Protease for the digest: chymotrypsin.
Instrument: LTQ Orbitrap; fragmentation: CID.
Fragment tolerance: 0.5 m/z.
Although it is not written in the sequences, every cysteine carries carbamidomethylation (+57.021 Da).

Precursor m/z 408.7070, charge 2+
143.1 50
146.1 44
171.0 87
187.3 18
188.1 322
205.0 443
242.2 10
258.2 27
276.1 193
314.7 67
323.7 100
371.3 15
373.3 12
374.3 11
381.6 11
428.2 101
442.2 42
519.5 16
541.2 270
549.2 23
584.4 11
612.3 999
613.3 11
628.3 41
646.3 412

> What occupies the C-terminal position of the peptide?
Tryptophan (W).

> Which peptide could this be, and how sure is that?
GLPCLAW [99%]

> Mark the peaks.
a_2 (143.1) | b_2 (171.0) | y_1-NH3 (188.1) | y_1 (205.0) | y_2-H2O (258.2) | y_2 (276.1) | b_4 (428.2) | b_5 (541.2) | y_4 (549.2) | b_6 (612.3) | b_6 13C (613.3) | y_5-H2O (628.3) | y_5 (646.3)

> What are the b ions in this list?
b2, b4, b5 and b6.

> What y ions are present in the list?
y1, y2, y4 and y5.